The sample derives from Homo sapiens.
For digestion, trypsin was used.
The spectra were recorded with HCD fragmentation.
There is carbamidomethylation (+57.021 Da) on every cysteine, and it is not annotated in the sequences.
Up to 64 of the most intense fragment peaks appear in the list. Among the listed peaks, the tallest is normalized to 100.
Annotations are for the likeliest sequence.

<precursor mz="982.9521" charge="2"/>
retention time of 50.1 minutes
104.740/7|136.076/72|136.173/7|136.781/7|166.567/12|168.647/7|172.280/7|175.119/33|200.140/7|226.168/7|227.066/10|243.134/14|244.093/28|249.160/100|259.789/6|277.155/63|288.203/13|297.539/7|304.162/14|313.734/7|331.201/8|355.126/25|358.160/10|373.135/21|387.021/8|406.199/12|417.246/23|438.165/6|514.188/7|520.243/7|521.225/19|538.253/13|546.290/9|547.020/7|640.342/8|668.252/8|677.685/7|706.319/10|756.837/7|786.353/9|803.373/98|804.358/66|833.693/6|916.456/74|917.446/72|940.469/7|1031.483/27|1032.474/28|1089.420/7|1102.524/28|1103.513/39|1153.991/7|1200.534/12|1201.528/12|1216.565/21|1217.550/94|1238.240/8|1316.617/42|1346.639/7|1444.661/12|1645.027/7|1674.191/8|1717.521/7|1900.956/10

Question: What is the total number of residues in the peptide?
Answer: Length: 16 residues.

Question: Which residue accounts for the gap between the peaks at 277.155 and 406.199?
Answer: The peaks are 129.044 apart, matching glutamate (E) with residue mass 129.043.

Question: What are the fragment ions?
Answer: 249.16 = a(2), 803.37 = y(6), 1217.55 = y(10), 916.46 = y(7), 136.08 = imm(Y), 277.16 = b(2), 1316.62 = y(11), 175.12 = y(1), 244.09 = internal-DQ, 1102.52 = y(9), 1031.48 = y(8), 355.13 = internal-EDQ-H2O, 417.25 = y(3), 373.14 = internal-EDQ, 521.23 = b(4), 243.13 = internal-LE, 304.16 = y(2), 406.20 = b(3), 358.16 = internal-LED, 706.32 = y(5), 786.35 = y(6)-NH3, 546.29 = y(4)

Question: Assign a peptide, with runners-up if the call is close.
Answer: YLEDQVN(deam)ADLPCEIER, 0.99

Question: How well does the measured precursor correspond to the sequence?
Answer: Error in ppm: +3.2 (calculated m/z 982.9489).

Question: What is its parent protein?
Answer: Phosphoenolpyruvate carboxykinase, cytosolic [GTP] (PCK1, P35558), residues 595 to 610.

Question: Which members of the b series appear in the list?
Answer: b2, b3 and b4.

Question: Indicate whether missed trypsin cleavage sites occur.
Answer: No.